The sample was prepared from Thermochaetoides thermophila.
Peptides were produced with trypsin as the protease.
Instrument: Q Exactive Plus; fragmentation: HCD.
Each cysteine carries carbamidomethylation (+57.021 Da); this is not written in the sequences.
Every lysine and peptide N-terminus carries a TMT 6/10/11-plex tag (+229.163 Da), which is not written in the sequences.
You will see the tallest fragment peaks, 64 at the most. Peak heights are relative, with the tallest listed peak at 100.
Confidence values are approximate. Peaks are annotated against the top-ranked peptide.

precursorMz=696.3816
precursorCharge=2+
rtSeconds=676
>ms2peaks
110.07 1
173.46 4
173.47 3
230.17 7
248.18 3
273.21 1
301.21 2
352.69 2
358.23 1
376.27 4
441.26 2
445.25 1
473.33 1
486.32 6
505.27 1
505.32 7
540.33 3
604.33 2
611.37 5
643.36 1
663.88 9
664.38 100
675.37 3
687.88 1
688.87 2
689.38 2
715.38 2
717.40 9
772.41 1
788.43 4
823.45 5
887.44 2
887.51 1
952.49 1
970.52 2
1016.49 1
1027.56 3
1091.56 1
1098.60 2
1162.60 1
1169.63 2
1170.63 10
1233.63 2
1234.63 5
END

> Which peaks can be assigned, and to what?
y1 +K (376.27) | y2 +E (505.32) | y4 +PD (717.40) | y5 +A (788.43) | y6 +V (887.51) | y8 +GM[Oxidation] (1091.56) | b1 +A (301.21) | b2 +G (358.23) | b3 +M[Oxidation] (505.27) | b4 +V (604.33) | b5 +A (675.37) | b7 +PD (887.44) | b8 +E (1016.49) | y8-CH4SO (1027.56) | b3-CH4SO (441.26) | b4-CH4SO (540.33) | b5-CH4SO (611.37) | b7-CH4SO (823.45) | b8-CH4SO (952.49) | a1 (273.21) | precursor-CH4SO^2 (664.38) | cleaved tag (230.17)

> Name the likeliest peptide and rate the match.
AGM[Oxidation]VAPDEK
Estimated probability: 0.99
Other contenders: -

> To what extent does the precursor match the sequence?
The m/z should be 696.3839 in theory, so the error is -3.3 ppm.

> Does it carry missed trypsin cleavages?
No, none.